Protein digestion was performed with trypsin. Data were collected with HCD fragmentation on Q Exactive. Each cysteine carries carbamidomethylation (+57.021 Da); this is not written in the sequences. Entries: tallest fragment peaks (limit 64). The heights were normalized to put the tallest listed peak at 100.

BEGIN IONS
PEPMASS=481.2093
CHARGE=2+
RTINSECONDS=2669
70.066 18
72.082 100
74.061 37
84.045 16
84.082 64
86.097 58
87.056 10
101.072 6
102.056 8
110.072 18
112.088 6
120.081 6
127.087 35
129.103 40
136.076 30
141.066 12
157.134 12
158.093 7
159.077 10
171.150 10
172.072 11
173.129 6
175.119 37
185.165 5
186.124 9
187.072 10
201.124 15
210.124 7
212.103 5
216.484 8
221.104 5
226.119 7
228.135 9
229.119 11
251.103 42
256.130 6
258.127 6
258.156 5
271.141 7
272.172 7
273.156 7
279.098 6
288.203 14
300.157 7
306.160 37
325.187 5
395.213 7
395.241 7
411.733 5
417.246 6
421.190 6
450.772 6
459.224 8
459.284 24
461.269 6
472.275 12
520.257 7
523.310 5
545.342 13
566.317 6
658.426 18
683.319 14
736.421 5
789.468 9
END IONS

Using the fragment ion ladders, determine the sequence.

The precursor is at m/z 481.2093, its charge is 2+, and its neutral mass is 960.404 Da.

y ladder as read from the C-terminus, with water plus a proton (19.018) as the base:
y1 175.119: +156.101 = R
y2 306.160: +131.041 = M
y3 421.190: +115.030 = D
y4 520.257: +99.067 = V
y5 683.319: +163.062 = Y
The last y ion falls 278.09 short of MH+, which corresponds to a gap that may be D + Y, or F + M, or M + M(+15.99) (this step gives no order)

Reading, N- to C-terminus: [gap 278.09]YVDMR (unresolved stretches are given as masses).

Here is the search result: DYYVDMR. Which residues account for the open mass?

278.09: DY, 278.090 by calculation
Its calculated mass is 960.401 Da, and the precursor gives 960.404.

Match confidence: 98%
Marked peaks:
72.082,Imm-V
112.088,Imm-R-NH3
136.076,Imm-Y
158.093,y1-NH3
175.119,y1
251.103,a2
279.098,b2
306.160,y2
421.190,y3
520.257,y4
683.319,y5